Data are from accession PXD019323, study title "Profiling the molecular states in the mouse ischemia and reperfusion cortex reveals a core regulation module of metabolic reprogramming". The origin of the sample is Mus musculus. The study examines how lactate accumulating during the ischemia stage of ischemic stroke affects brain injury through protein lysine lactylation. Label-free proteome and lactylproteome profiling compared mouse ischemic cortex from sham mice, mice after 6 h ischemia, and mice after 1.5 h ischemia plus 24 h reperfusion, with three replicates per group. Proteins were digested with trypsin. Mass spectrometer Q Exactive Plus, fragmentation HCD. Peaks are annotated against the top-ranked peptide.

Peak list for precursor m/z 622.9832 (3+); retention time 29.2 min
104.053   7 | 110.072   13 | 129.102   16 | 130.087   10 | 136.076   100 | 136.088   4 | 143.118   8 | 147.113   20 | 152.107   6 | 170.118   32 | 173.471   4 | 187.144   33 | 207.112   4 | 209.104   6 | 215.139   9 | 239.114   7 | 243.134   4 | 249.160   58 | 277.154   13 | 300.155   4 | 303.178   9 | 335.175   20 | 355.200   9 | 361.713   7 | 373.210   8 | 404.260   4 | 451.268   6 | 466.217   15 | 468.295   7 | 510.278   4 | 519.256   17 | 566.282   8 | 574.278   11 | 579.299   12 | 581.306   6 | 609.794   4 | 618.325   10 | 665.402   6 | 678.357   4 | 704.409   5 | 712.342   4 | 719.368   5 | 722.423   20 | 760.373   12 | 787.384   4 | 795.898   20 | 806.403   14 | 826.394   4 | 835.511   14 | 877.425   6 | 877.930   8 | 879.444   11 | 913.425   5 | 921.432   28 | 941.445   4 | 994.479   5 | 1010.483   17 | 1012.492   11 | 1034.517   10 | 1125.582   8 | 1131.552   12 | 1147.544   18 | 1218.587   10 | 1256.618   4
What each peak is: y1 (147.113), y3 (335.175), y4 (466.217), y5 (579.299), y8 (879.444), y9 (1010.483), y10 (1147.544), y10++ (574.278), y11 (1218.587), y11++ (609.794), y13++ (760.373), y14++ (795.898), y15++ (877.425), b2 (277.154), y1-H2O (129.102), y1-NH3 (130.087), y14-NH3++ (787.384), a2 (249.160), internal AH (209.104), internal ASK(hib)-H2O (355.200), internal ASK(hib) (373.210), immonium M (104.053), immonium H (110.072), immonium Y (136.076), y15++ isotope (877.930)
Best hit: LYASK(hib)AHMNSVLMGMK [very likely, 90%]
PTMs: hydroxyisobutyrylation on K5
Chemical formula: C81H135N21O23S3
Theoretical neutral mass: 1865.9202 Da
Precursor mass error: +4.1 ppm
Explained intensity: 55%
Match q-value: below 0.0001
Protein: Charged multivesicular body protein 3 (Chmp3, Q9CQ10)
Residues: 77-92
Organism: Mus musculus
Precursor neutral mass: 1865.928 Da